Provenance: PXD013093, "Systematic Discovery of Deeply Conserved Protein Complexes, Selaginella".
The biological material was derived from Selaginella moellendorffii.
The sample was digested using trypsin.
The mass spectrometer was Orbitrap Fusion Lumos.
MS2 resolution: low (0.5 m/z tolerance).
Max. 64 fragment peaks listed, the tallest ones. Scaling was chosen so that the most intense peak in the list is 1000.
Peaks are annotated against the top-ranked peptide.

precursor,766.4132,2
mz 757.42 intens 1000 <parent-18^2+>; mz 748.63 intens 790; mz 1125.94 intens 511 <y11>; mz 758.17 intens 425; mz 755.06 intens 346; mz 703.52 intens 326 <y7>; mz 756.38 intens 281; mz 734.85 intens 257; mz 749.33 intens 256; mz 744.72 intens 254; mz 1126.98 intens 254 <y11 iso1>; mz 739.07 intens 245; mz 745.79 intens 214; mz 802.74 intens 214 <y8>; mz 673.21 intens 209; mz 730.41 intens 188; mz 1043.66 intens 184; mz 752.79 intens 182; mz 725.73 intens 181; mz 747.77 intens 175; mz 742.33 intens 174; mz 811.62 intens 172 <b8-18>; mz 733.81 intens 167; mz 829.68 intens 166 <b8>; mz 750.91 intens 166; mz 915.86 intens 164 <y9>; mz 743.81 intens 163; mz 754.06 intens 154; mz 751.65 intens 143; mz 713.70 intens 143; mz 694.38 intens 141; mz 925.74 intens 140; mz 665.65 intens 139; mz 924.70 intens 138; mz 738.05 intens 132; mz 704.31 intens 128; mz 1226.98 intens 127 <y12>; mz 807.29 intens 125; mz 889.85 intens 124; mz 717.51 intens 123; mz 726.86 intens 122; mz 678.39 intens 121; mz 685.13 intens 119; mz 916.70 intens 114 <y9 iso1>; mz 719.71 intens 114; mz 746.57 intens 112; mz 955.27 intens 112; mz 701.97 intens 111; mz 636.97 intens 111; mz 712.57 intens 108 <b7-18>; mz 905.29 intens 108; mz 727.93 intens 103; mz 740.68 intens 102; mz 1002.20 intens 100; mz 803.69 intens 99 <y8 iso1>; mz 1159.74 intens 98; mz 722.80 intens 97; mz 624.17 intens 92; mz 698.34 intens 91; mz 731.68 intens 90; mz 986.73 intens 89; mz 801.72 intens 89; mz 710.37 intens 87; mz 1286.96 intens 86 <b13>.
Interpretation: TGM(+15.99)TPILVATDVAAR [probable, 90%]
Modified residues: oxidation on M3 | Matched intensity: 28% | Cleavages seen: 6 of 14 | Observed mass: 1530.812 Da | Residues whose order the peaks leave open: T1-M3, P5-I6, A9-A13, A14-R15